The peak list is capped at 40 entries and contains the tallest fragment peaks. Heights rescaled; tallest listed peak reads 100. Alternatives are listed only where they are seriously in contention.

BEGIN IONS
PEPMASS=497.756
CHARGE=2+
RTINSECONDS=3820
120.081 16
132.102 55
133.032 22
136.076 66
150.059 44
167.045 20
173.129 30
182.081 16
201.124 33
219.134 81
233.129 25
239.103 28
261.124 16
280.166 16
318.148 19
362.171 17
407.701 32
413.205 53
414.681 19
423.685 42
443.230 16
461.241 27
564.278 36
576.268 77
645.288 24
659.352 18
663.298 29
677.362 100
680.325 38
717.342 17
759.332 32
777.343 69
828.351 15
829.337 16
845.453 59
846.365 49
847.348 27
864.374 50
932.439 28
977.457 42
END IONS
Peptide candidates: {"LPTHLDPAM": "90%"}
Elemental formula: C44H71N11O13S
Calculated mass: 993.4954 Da
Intensity explained: 17%
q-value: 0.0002
Taxon: Homo sapiens
Neutral mass: 993.497 Da
Fragment assignments:
y1	150.059
y3	318.148
b6	677.362
b8	845.453
b6-H2O	659.352

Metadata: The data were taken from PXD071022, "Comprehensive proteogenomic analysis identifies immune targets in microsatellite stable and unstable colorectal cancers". Species: Homo sapiens. The peptides under study were measured in the absence of a protease digestion step. Spectra were acquired on Orbitrap Ascend.